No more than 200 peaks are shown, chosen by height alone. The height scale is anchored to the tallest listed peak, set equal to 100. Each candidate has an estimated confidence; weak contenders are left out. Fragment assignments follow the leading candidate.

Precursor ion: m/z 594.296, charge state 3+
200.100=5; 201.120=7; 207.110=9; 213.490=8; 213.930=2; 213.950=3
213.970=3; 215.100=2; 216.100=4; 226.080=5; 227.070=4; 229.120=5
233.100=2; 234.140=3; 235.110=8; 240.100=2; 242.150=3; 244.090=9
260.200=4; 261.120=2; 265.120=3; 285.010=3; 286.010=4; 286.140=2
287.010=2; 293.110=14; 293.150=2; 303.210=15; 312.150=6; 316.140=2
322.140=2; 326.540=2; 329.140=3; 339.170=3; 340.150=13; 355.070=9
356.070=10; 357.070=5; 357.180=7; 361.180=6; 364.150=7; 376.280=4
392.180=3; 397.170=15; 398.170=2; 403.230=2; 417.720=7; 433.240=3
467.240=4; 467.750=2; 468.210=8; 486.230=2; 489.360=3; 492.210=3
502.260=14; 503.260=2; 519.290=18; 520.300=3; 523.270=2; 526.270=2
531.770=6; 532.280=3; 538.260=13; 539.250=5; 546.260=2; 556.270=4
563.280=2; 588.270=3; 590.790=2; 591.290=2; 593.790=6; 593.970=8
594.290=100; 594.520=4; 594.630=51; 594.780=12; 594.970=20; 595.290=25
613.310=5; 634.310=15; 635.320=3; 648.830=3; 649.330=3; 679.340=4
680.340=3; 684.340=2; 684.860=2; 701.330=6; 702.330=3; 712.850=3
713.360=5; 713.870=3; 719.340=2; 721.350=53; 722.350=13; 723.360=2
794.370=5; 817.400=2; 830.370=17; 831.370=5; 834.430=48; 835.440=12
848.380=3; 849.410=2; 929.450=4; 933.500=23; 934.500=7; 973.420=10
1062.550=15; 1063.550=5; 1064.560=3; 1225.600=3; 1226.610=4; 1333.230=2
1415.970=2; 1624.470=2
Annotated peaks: 303.210 -> y2 +KR, 519.290 -> y4 +SE, 634.310 -> y5 +D, 721.350 -> y6 +S, 361.180 -> y6^2+, 834.430 -> y7 +L, 417.720 -> y7^2+, 933.500 -> y8 +V, 1062.550 -> y9 +E, 531.770 -> y9^2+, 1225.600 -> y10 +Y, 613.310 -> y10^2+, 648.830 -> y11^2+ +A, 684.340 -> y12^2+ +A, 712.850 -> y13^2+ +G, 244.090 -> b2 +QD, 357.180 -> b3 +L, 556.270 -> b6 +GAA, 719.340 -> b7 +Y, 848.380 -> b8 +E, 502.260 -> y4-17, 817.400 -> y7-17, 523.270 -> y9-17^2+, 226.080 -> b2-18, 227.070 -> b2-17, 339.170 -> b3-18, 340.150 -> b3-17, 397.170 -> b4-17, 468.210 -> b5-17, 538.260 -> b6-18, 539.250 -> b6-17, 701.330 -> b7-18, 830.370 -> b8-18, 929.450 -> b9-18, 216.100 -> a2, 229.120 -> DL internal, 235.110 -> AY internal, 242.150 -> LGA internal, 286.140 -> DLG internal, 364.150 -> AYE internal, 392.180 -> YEV internal, 398.170 -> b4-17 isotope, 503.260 -> y4-17 isotope, 649.330 -> y11^2+ isotope, 702.330 -> b7-18 isotope, 722.350 -> y6 isotope, 723.360 -> y6 2nd isotope, 831.370 -> b8-18 isotope, 835.440 -> y7 isotope, 934.500 -> y8 isotope, 1063.550 -> y9 isotope, 1064.560 -> y9 2nd isotope
Suggested sequence: QDLGAAYEVLSDSEKR [secure, 99%]
Modified residues: none; Chemical formula: C75H121N21O29; Matched intensity: 51%; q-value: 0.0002; Protein match: DnaJ homolog subfamily B member 11 (Dnajb11, Q6TUG0); Cleavage: one end was not made by the enzyme; Order not fixed by the main ion series: Q1-D2, S13-E14, K15-R16

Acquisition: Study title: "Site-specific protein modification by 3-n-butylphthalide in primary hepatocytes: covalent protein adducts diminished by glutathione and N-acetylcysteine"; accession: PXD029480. Species sampled: Rattus norvegicus. Primary rat hepatocyte proteins digested and analysed by LC-MS/MS on a Q Exactive HF-X to identify 3-OH-NBP-modified Cys, Lys and Ser sites. The digest was prepared with trypsin. Run on Q Exactive HF-X.